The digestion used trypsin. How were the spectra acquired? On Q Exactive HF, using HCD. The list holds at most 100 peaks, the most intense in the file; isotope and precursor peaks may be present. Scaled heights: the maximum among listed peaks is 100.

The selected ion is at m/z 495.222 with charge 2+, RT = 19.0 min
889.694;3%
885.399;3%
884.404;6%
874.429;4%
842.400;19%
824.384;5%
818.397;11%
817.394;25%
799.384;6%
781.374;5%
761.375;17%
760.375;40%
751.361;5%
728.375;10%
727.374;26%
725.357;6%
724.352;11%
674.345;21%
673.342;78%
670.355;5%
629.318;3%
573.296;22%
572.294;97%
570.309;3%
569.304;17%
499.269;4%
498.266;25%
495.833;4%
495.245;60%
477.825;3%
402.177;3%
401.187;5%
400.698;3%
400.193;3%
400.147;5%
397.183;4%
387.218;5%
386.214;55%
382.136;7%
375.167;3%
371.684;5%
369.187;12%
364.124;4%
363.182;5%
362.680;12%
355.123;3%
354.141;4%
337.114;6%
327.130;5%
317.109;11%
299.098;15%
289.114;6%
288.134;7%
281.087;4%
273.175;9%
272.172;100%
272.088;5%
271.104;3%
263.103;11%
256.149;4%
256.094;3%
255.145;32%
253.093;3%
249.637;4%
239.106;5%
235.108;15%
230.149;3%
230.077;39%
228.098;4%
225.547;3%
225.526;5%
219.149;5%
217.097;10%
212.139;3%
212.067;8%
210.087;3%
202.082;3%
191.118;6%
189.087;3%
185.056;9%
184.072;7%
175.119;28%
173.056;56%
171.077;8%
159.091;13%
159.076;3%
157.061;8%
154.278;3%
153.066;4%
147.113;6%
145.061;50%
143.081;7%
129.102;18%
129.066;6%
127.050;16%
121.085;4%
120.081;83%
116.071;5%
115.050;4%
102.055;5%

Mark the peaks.
175.12,y1 +R
272.17,y2 +P
386.21,y3 +N
572.29,y4 +W
673.34,y5 +T
760.38,y6 +S
817.39,y7 +G
173.06,b2 +DG
230.08,b3 +G
317.11,b4 +S
255.15,y2-NH3
369.19,y3-NH3
371.68,y6-H2O 2+
799.38,y7-H2O
400.19,y7-H2O 2+
212.07,b3-H2O
299.10,b4-H2O
400.15,b5-H2O
145.06,a2
202.08,a3
289.11,a4
115.05,internal-GG
171.08,internal-ST-H2O
189.09,internal-ST
288.13,internal-TW
375.17,internal-STW
402.18,internal-TWN
159.09,Imm-W
256.15,y2-NH3 iso1
273.18,y2 iso1
387.22,y3 iso1
400.70,y7-H2O 2+ iso1
573.30,y4 iso1
674.35,y5 iso1
761.38,y6 iso1
818.40,y7 iso1

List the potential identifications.
DGGSTWNPR, probability 0.90

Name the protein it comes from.
Photosystem II stability/assembly factor HCF136, chloroplastic (HCF136, O82660, Arabidopsis thaliana), residues 125 to 133; it is shared, with other genes numbering 3.

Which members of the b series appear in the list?
b2, b3 and b4.

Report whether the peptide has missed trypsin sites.
No missed sites.

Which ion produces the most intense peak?
m/z 272.172: y2, the last 2 residues (PR), charge 1+.